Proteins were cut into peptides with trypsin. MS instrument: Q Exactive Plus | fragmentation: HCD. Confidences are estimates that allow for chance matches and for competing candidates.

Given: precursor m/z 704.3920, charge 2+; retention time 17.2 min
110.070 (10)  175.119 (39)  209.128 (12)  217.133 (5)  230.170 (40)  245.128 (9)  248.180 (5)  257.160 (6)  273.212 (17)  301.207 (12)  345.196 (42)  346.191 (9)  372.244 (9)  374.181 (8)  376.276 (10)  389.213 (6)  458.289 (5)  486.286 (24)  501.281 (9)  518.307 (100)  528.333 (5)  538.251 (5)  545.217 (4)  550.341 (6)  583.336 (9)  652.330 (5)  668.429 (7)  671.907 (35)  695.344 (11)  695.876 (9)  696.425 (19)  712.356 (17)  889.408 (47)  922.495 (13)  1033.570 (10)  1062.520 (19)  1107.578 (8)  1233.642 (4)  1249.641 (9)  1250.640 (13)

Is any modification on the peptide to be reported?
Yes, the peptide has a TMT 6/10/11-plex tag on the N-terminus.

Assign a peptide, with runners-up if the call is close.
[+229.1629]-AANPIPPEVDR (0.99)

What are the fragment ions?
175.119 → y1
230.170 → tag ion
273.212 → a1
301.207 → b1
372.244 → b2
389.213 → y3
458.289 → a3
486.286 → b3
538.251 → int(PPEVD)
583.336 → b4
668.429 → a5
695.876 → precursor-NH3^2+
696.425 → b5
712.356 → y6
922.495 → y8
1107.578 → y10

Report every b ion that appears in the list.
b1, b2, b3, b4 and b5.

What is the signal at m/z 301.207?
The identity of the m/z 301.207 peak is b1: the first residue (A), charge 1+.

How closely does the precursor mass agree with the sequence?
The computed m/z is 704.3933; the error is therefore -1.9 ppm.

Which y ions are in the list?
y1, y3, y6, y8 and y10.